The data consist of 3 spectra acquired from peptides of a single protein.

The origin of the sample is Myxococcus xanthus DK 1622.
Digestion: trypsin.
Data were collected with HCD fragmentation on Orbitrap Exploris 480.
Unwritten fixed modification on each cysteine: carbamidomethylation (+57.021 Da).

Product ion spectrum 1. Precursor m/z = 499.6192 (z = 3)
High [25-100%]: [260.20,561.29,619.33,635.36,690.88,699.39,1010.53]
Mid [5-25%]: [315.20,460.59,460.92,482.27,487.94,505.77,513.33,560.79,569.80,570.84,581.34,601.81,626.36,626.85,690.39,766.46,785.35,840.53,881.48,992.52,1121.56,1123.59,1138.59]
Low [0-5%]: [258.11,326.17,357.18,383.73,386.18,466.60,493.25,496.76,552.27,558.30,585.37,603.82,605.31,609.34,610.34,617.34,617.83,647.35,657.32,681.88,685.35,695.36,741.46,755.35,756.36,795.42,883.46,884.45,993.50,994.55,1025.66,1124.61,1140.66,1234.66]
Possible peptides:
1) VQEDGKVRPLDIK	99%
Explained peaks: 258.11: internal-QE, 260.20: y2, 326.17: internal-PLD, 357.18: b3, 466.60: y12 3+, 482.27: internal-RPLD, 496.76: b9-NH3 2+, 513.33: y9 2+, 570.84: y10 2+, 585.37: y5, 619.33: b11 2+, 626.36: y11-H2O 2+, 626.85: y11-NH3 2+, 635.36: y11 2+, 657.32: b6, 690.39: y12-H2O 2+, 690.88: y12-NH3 2+, 699.39: y12 2+, 741.46: y6, 840.53: y7, 992.52: b9-NH3, 1025.66: y9, 1140.66: y10

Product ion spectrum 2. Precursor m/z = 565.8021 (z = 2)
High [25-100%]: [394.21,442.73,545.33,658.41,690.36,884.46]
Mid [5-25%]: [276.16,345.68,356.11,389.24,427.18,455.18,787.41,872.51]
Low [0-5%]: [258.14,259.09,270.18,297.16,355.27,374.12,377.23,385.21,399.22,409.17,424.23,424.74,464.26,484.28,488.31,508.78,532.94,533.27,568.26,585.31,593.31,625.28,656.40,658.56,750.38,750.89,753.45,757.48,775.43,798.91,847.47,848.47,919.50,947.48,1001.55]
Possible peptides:
1) EEDVLGVIEK	99%
Explained peaks: 258.14: y2-H2O, 259.09: b2, 270.18: internal-VLG, 276.16: y2, 356.11: b3-H2O, 374.12: b3, 385.21: internal-DVLG, 389.24: y3, 399.22: internal-GVIE, 455.18: b4-H2O, 488.31: y4, 545.33: y5, 568.26: b5-H2O, 625.28: b6-H2O, 658.41: y6, 757.48: y7, 872.51: y8, 1001.55: y9

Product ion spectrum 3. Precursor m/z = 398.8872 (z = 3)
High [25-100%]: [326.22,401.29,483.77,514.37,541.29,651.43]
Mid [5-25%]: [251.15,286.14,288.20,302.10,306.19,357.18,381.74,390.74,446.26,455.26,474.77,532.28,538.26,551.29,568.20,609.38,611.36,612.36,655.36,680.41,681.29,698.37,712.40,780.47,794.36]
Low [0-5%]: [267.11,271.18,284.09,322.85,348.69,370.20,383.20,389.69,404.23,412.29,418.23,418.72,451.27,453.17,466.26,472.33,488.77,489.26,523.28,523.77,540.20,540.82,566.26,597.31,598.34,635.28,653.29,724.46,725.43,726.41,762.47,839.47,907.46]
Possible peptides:
1) LDGEEHLILR	99%
Explained peaks: 251.15: internal-HL, 267.11: internal-EH, 271.18: y2-NH3, 284.09: internal-DGE-H2O, 286.14: b3, 288.20: y2, 302.10: internal-DGE, 322.85: y8 3+, 326.22: y5 2+, 381.74: y6-H2O 2+, 390.74: y6 2+, 401.29: y3, 446.26: y7-H2O 2+, 453.17: internal-GEEH, 455.26: y7 2+, 474.77: y8-H2O 2+, 483.77: y8 2+, 514.37: y4, 532.28: y9-H2O 2+, 541.29: y9 2+, 651.43: y5, 653.29: a6, 681.29: b6, 762.47: y6-H2O, 780.47: y6, 794.36: b7, 907.46: b8

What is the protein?
Co-chaperonin GroES (groES, Q1D2S2).

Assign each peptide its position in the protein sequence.
VQEDGKVRPLDIK (48-60), LDGEEHLILR (77-86), EEDVLGVIEK (87-96).

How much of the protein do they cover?
In residues: 33 of 96, or 34%.